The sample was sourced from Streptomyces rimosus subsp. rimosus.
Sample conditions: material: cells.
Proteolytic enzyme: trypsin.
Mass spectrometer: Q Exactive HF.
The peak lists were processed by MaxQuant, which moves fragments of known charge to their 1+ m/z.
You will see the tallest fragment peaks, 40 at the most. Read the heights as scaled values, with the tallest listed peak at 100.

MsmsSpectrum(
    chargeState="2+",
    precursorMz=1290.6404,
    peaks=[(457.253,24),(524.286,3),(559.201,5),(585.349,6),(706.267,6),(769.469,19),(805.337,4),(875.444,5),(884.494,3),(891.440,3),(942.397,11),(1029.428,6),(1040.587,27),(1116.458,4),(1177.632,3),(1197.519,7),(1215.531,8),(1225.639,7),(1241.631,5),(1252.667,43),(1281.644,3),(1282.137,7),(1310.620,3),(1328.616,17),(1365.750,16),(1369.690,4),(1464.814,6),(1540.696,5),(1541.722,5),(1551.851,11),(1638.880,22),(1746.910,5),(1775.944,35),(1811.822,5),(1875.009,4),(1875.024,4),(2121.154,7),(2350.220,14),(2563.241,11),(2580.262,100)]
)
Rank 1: DDGGDVFVHSSVLPDGVDALKPGQR [0.99]
Mods: none
Share of listed intensity explained: 88%
Backbone bonds with an ion: 15 of 24
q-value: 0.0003
From protein: Cold shock-like protein CspD (cspD, A0ABY3Z2A1)
Protein positions: 21-45
Organism: Streptomyces rimosus
Stretches of unproven order: G3-D5, P14-D15, G16-V17, A19-L20, P22-R25
Fragment assignments: 457.253: y4, 559.201: b6, 585.349: y5, 706.267: b7, 769.469: y7, 805.337: b8, 884.494: y8, 942.397: b9, 1029.428: b10, 1040.587: y10, 1116.458: b11, 1197.519: b12-H2O, 1215.531: b12, 1252.667: y12, 1281.644: prec-H2O²⁺, 1282.137: prec-NH3²⁺, 1328.616: b13, 1365.750: y13, 1464.814: y14, 1540.696: b15, 1551.851: y15, 1638.880: y16, 1775.944: y17, 1811.822: b18, 1875.009: y18, 2121.154: y20, 2350.220: y23, 2580.262: prec